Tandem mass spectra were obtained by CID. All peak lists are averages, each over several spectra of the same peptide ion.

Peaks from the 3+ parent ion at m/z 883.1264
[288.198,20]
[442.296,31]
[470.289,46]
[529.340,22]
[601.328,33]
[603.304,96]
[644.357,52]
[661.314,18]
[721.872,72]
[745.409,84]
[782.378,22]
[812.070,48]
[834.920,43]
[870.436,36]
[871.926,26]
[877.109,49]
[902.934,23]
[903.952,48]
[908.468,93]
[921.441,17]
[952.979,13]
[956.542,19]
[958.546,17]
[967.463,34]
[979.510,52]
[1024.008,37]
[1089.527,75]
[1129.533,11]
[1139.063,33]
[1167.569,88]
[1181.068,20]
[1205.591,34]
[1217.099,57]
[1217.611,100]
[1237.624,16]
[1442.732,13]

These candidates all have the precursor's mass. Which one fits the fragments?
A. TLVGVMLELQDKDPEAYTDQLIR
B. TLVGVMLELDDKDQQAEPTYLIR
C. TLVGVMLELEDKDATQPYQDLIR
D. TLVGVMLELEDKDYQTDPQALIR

Answer: A

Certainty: 99%
Interpreted peaks: {"y21++ iso1": 1217.611, "y10++": 603.304, "y7": 908.468, "y20++": 1167.569, "y6": 745.409, "y18++": 1089.527, "b13++": 721.872, "y21++": 1217.099, "y8": 979.510, "y5": 644.357, "p-H2O+++": 877.109, "b5": 470.289, "b15++": 834.920, "y17++": 1024.008, "b16++": 870.436, "y10": 1205.591, "y16++": 967.463, "b6": 601.328, "y19++": 1139.063, "a5": 442.296, "y15++": 902.934, "y4": 529.340, "y13++": 782.378, "y2": 288.198, "b9": 956.542, "b13": 1442.732}